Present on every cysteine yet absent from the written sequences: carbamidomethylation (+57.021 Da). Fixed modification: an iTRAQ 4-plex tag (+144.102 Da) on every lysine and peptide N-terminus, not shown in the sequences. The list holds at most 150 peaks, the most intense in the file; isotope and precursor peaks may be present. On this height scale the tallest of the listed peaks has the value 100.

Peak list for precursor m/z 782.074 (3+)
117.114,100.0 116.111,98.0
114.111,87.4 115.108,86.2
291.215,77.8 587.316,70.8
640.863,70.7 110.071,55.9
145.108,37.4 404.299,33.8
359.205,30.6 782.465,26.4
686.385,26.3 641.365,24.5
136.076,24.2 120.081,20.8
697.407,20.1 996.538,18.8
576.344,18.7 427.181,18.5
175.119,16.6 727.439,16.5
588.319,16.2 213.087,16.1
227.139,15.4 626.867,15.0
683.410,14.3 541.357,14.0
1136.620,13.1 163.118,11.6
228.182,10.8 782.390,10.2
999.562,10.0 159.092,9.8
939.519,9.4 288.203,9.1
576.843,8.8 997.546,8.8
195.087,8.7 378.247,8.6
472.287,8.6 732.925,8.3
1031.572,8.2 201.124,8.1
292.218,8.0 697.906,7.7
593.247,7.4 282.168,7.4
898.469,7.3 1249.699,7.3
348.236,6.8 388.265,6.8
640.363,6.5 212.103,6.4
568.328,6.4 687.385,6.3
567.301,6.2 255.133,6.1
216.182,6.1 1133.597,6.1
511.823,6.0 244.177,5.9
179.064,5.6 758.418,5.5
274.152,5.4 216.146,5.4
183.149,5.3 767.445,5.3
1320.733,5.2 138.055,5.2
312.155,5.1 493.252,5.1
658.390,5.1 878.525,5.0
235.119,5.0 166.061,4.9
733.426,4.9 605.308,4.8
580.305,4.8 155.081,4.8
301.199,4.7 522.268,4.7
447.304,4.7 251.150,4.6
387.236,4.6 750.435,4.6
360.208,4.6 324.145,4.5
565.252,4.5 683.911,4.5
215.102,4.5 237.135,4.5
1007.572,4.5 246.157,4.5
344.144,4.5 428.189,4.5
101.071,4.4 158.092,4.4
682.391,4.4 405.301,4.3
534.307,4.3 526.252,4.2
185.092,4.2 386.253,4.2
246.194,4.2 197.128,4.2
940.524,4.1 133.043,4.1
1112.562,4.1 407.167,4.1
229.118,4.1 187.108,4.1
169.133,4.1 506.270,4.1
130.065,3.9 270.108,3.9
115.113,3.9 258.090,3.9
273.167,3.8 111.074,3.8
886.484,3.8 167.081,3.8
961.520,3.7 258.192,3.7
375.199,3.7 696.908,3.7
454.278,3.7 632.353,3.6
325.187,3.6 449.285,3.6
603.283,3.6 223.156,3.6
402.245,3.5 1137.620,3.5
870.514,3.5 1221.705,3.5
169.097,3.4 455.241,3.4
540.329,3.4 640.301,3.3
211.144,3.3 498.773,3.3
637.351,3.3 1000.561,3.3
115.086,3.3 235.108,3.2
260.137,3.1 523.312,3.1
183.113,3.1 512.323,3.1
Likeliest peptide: VDIDVPDVDVHGPDWHLK
How sure: secure
Modified residues: only the fixed ones
Elemental formula: C101[13C]6H162N26[15N]2O31
Calculated monoisotopic mass: 2343.2103 Da
Matched intensity: 54%
Bonds covered: 14 of 17
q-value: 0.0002
From protein: AHNAK nucleoprotein (Ahnak, E9Q616)
Order not shown by the fragments: P6-D7, V8-D9, P13-D14
What each peak is:
117.114  reporter ion
116.111  reporter ion
114.111  reporter ion
115.108  reporter ion
291.215  y1
587.316  b4
110.071  imm. H
145.108  cleaved tag
404.299  y2
359.205  b2
686.385  b5
996.538  y7
427.181  internal-DVPD
727.439  y4
588.319  b4 13C
541.357  y3
159.092  imm. W
939.519  y6
997.546  y7 13C
472.287  b3
292.218  y1 13C
898.469  b7
687.385  b5 13C
567.301  y8++
216.182  a1
1133.597  y8
244.177  b1
312.155  internal-DVP
658.390  a5
360.208  b2 13C
344.144  internal-DID
405.301  y2 13C
526.252  internal-PDVDV
940.524  y6 13C
1112.562  b9
407.167  internal-HGPD
270.108  internal-GPD
115.113  reporter ion
111.074  imm. H 13C
454.278  b3-H2O
498.773  y7++

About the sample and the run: Material from Mus musculus was analysed. Sample details: material: sperm; itraq mix: Cmtm4 knockout and wild type. Protease used: trypsin. Run on Q Exactive.